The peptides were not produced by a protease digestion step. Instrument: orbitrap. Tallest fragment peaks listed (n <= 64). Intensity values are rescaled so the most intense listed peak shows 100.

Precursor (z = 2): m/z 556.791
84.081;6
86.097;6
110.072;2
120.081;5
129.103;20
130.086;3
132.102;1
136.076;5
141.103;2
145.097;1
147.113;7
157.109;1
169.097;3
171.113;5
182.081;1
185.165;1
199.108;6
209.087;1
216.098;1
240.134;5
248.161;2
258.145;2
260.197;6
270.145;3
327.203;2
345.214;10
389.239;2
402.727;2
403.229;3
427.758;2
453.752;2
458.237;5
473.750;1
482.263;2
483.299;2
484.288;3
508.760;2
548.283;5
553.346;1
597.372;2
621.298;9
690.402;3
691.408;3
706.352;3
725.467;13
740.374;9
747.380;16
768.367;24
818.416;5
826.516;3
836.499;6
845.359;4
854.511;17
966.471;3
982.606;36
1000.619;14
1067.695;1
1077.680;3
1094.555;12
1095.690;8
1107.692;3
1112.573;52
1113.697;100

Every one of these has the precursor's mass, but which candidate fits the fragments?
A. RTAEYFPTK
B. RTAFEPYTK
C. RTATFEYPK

A
Matched b and y ion counts: 7 for A, 3 for B and 3 for C.

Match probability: 0.99
Fragment matches:
mz,ion
84.081,imm(K-NH3)
120.081,imm(F)
129.103,y1-H2O
130.086,y1-NH3
136.076,imm(Y)
147.113,y1
248.161,y2
327.203,y3-H2O
345.214,y3
458.237,b4
548.283,precursor-NH3²⁺
621.298,b5
740.374,a6
768.367,b6
966.471,b8
1112.573,precursor
Likely interfering peptide: IVRDIKEKL [z=2] - y1 132.102, y2 260.197, y3 389.239, b4 484.288, b5 597.372, b6 725.467, b7 854.511, b8 982.606, y8 1000.619